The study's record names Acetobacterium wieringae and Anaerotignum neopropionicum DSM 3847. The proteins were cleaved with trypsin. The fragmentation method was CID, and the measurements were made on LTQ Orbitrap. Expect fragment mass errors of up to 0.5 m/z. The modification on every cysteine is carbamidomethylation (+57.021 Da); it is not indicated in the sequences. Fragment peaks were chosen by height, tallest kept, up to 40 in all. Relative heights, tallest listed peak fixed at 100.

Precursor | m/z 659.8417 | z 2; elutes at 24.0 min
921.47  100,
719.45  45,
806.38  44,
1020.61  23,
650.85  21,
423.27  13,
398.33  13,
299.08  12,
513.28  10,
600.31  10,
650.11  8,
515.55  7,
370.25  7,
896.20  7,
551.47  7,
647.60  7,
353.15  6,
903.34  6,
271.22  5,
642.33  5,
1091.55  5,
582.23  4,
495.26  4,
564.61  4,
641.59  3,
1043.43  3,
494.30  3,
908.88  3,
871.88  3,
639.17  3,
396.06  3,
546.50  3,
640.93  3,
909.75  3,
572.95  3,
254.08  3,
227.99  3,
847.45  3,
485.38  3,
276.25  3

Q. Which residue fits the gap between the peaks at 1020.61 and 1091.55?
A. The gap is 70.94, which matches alanine (A), residue mass 71.04.

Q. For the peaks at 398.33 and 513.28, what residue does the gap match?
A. The difference is 114.95, which corresponds to aspartate (D), residue mass 115.03.

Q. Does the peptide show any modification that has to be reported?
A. No.

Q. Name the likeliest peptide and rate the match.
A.
  VGAAVDSPAGAFTR - 99%

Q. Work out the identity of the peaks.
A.
276.25: y2 +TR
423.27: y3 +F
494.30: y4 +A
719.45: y7 +PAG
806.38: y8 +S
921.47: y9 +D
1020.61: y10 +V
1091.55: y11 +A
546.50: y11++
299.08: b4
398.33: b5 +V
513.28: b6 +D
600.31: b7 +S
1043.43: b12
495.26: b6-H2O
582.23: b7-H2O
271.22: a4
370.25: a5
485.38: a6
650.85: p-H2O++

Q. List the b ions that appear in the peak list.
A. b4, b5, b6, b7 and b12.

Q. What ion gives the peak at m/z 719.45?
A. m/z 719.45 is labelled y7, which refers to the last 7 residues (PAGAFTR), charge 1+.

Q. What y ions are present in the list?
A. y2, y3, y4, y7, y8, y9, y10 and y11.